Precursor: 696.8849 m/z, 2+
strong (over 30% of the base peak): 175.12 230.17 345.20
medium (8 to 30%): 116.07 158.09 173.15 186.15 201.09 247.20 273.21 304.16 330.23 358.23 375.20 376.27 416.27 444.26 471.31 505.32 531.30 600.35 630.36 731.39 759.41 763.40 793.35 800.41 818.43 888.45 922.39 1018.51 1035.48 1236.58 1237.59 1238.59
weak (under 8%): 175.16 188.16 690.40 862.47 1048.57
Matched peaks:
y1+ +K(tmt): 376.27
y2+ +E: 505.32
y4+ +EE: 763.40
y5+ +V: 862.47
y7+ +VS: 1048.57
b1+ +(tmt)-D: 345.20
b2+ +V: 444.26
b3+ +S: 531.30
b4+ +V: 630.36
b5+ +E: 759.41
b6+ +E: 888.45
a2+: 416.27
intact tag: 230.17
Best match: (tmt)-DVSVEEEK(tmt) 99%
Chemical formula: C54[13C]8H103N11[15N]2O22 | Error: +0.2 ppm | Source protein: Cytochrome b-245 chaperone 1 (CYBC1, Q9BQA9) | Position in protein: 109-116 | Observed mass: 1391.755 Da
Probable second peptide in the scan: (tmt)-QLEMSAEAER [z=2] - y1+ 175.12, y2+ 304.16, y3+ 375.20, b2+ 471.31, b3+ 600.35, b4+ 731.39, y7+ 793.35, b5+ 818.43, y8+ 922.39, b7+ 1018.51, y9+ 1035.48

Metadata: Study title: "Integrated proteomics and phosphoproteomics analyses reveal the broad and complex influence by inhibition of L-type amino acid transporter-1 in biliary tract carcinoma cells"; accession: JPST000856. Organism: Homo sapiens. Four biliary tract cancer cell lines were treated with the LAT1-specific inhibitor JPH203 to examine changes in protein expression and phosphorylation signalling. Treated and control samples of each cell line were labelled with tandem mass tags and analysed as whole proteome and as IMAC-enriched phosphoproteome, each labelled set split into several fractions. Sample details: strain: HuCCT1; material: biliary tract cancer cells; extract: whole proteome. The protein sample was treated with trypsin for digestion. The experiment used Q Exactive as its mass spectrometer.